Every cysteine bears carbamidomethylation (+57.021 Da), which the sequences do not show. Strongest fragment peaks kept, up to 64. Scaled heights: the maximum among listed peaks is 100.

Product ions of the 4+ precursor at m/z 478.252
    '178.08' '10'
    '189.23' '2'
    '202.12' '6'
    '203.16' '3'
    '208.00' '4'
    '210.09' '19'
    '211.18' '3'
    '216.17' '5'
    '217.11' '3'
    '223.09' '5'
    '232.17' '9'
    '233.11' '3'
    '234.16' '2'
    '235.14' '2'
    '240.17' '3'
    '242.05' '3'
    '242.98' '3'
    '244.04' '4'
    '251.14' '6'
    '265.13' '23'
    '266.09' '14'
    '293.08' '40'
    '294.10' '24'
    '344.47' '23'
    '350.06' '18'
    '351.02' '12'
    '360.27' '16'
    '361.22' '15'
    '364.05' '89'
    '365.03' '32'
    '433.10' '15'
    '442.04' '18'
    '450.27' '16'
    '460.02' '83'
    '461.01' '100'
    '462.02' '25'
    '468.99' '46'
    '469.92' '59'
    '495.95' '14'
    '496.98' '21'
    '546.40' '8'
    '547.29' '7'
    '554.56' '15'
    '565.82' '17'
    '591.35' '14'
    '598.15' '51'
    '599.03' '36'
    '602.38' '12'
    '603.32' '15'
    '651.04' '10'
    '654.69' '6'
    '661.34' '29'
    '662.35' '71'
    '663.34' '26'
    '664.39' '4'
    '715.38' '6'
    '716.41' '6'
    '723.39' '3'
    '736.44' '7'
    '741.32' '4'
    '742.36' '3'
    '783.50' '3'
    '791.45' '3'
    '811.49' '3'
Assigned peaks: 460.02 -> b8^2+, 598.15 -> y10^2+, 496.98 -> y8^2+, 603.32 -> b5, 554.56 -> y9^2+, 736.44 -> y6, 783.50 -> y13^2+
Plausible peptides:
- SQ(deam)KEEISDQKPIEHIK - 40%
- SQKEEISDQ(deam)KPIEHIK - 40%
- another sequence or form - 20%
Protein match: SWI/SNF complex subunit SWI3 (SWI3, P32591) | Position in protein: 639-654

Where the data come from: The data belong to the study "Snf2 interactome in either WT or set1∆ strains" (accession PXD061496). The biological source of the sample is Saccharomyces cerevisiae. Sample details: material: Snf2-GFP affinity purification; extract: GFP nanobody pull-down, in-gel trypsin digest. The digest was prepared with trypsin. Mass spectrometer used: Orbitrap Fusion. Fragments were measured at unit resolution, so match them within 0.5 m/z.